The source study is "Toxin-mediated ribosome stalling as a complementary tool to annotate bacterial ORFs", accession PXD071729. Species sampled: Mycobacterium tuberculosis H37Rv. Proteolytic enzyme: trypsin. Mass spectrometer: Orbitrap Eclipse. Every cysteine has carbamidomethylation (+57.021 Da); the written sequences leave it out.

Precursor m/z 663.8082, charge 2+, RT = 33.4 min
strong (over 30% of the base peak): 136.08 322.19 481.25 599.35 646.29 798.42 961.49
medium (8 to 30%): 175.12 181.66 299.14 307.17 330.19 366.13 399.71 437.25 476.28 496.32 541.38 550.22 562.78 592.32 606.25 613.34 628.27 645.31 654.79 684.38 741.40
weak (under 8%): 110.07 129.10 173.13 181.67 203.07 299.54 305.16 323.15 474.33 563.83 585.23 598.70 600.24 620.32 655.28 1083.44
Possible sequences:
1. SDYYGGAHTTVR (prob. 99%)
PTMs: none; Chemical formula: C57H83N17O20; Precursor error: +1.4 ppm; Cleavages seen: 8 of 11; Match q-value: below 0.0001; Protein: Medium/long-chain-fatty-acid--CoA ligase FadD6 (fadD6, O05307); Location: 2-13; Protein's organism: Mycobacterium tuberculosis; Order taken from the database: S1-D2, T9-V11
Fragment ions: Imm-H 110.07, Imm-Y 136.08, y1 175.12, b2 203.07, int(GGAH) 323.15, b3 366.13, y8++ 399.71, y4 476.28, y9++ 481.25, y10++ 562.78, y5 613.34, y6 684.38, y7 741.40, y8 798.42, y9 961.49